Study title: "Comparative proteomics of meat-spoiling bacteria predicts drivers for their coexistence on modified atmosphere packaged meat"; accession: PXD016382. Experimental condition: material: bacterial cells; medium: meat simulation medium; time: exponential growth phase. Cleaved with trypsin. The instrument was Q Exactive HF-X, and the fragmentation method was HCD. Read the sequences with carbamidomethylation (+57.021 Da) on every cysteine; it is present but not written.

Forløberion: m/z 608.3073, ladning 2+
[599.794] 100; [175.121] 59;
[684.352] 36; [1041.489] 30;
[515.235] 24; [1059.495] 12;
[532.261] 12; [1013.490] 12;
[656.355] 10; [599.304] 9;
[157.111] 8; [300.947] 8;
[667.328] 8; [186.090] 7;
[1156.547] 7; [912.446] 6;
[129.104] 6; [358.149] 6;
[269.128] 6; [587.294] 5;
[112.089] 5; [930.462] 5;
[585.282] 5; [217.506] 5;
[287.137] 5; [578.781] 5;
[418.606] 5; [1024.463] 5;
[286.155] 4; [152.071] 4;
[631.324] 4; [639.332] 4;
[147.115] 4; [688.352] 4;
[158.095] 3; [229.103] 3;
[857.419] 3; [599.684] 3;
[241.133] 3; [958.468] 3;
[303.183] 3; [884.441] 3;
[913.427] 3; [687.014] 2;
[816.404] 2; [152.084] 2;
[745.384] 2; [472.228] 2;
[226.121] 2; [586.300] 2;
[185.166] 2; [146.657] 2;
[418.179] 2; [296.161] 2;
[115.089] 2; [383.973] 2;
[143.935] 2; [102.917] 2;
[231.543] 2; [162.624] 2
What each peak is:
112.089: R-NH3 immonium
157.111: y1-H2O
158.095: y1-NH3
175.121: y1
186.090: internal QG
229.103: internal PM
269.128: b2-NH3
286.155: b2
287.137: y2-NH3
358.149: internal PME
418.179: y3-NH3
515.235: y4-NH3
532.261: y4
585.282: b5
599.304: parent-H2O 2+
599.794: parent-NH3 2+
631.324: y5
656.355: a6
667.328: b6-NH3
684.352: b6
688.352: y6
816.404: y7
912.446: b8
913.427: y8-NH3
930.462: y8
1013.490: a9
1024.463: b9-NH3
1041.489: b9
1059.495: y9
Assignment: RENQGVPMER (0.99)
Modified residues: none | Matched intensity: 79% | Backbone bonds with an ion: 8 of 9 | Source protein: UDP-N-acetylglucosamine 2-epimerase (non-hydrolyzing) (wecB, A0AAW9K2E1) | Measured neutral mass: 1214.600 Da